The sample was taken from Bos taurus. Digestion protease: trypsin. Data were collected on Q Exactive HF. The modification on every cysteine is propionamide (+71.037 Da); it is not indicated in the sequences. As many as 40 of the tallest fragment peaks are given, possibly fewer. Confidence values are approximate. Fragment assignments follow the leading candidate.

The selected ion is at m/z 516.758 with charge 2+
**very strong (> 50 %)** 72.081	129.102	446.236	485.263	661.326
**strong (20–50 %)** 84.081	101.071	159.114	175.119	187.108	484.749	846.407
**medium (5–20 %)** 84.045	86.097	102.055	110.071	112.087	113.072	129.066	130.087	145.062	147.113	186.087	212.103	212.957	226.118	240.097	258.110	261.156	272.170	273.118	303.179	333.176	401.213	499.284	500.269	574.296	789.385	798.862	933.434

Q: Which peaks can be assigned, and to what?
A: 72.081 immonium V, 84.045 immonium Q-17, 101.071 immonium Q, 112.087 immonium R-17, 145.062 internal SG, 159.114 a2, 175.119 y1, 186.087 internal GQ, 187.108 b2, 226.118 b3-18, 273.118 internal SGQ, 446.236 y4, 574.296 y5, 661.326 y6, 789.385 y7, 846.407 y8, 933.434 y9

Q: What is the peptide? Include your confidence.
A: VSGQSQPSSR (confidence 0.99)

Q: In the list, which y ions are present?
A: y1, y4, y5, y6, y7, y8 and y9.

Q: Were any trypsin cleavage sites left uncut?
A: There are none.

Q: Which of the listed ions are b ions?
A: b2.

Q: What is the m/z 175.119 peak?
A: The ion observed at m/z 175.119 is y1. It represents the last residue (R), charge 1+.